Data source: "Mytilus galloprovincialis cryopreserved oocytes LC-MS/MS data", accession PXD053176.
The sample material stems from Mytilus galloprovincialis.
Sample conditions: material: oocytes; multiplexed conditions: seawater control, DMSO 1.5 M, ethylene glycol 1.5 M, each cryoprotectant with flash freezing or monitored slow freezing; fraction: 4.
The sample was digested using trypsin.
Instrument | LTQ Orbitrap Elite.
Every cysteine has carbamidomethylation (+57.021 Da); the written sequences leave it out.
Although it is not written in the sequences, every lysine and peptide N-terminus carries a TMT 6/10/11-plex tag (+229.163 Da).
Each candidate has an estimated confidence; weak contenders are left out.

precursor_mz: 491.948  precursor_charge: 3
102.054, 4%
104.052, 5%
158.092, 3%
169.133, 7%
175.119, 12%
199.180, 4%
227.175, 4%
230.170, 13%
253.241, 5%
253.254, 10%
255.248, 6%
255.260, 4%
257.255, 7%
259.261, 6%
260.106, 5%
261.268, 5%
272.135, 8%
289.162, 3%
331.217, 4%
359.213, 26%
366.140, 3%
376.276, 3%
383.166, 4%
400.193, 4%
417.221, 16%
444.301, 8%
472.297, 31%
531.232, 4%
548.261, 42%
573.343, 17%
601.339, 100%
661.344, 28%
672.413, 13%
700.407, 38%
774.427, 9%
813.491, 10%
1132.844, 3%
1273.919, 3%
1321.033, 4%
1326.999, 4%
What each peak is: y1 = 175.119, y2 = 289.162, y3 = 417.221, y4 = 548.261, y5 = 661.344, y6 = 774.427, b1 = 359.213, b2 = 472.297, b3 = 601.339, b4 = 700.407, b5 = 813.491, y1-NH3 = 158.092, y2-NH3 = 272.135, y3-NH3 = 400.193, y4-NH3 = 531.232, a1 = 331.217, a2 = 444.301, a3 = 573.343, a4 = 672.413, int. LL-CO = 199.180, int. LL = 227.175, int. MQ = 260.106, imm(E) = 102.054, imm(M) = 104.052, cleaved tag = 230.170
Call: ELEVLLMQNR, secure, 99%
PTMs: only the fixed ones
Chemical formula: C61[13C]4H113N16[15N]O19S
Intensity explained: 84%
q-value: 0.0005
From protein: 60S ribosomal protein L32 (MGAL_10B075356, A0A8B6HBC0)